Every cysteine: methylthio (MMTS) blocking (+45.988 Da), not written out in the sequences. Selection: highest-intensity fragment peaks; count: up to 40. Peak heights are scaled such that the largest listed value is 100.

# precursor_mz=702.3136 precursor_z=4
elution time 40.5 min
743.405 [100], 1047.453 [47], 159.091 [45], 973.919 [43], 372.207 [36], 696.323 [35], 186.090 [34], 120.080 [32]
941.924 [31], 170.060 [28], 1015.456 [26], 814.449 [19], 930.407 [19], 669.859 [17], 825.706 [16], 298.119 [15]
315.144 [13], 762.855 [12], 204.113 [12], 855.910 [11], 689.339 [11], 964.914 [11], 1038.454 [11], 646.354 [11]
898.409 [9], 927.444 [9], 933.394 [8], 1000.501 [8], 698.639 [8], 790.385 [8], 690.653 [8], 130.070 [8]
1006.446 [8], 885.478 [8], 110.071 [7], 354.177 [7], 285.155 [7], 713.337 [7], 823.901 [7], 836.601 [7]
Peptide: WQQGNVFSCSVM(+15.99)HEALHNHYTQK, probability 90%
PTMs: oxidation on M12; Chemical formula: C121H176N36O36S3; Theoretical neutral mass: 2805.2210 Da; Mass error: +1.5 ppm; Share of listed intensity explained: 51%; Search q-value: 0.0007; Precursor neutral mass: 2805.225 Da
Explained peaks: H immonium (110.071), F immonium (120.080), W immonium (159.091), b2-NH3 (298.119), b2 (315.144), y11++ (689.339), y17+++ (698.639), b6 (713.337), y12++ (762.855), y6 (790.385), y14-CH4SO++ (823.901), y14++ (855.910), y15-CH4SO++ (898.409), y7 (927.444), y15++ (930.407), y16-CH4SO++ (941.924), y16-H2O++ (964.914), y16++ (973.919), y17-CH4SO++ (1015.456), y17-H2O++ (1038.454), y17++ (1047.453)

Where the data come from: The analysed material came from Homo sapiens. The sample: material: amniotic fluid. Digestion of the proteins employed trypsin. The experiment used Orbitrap Exploris 480 as its mass spectrometer.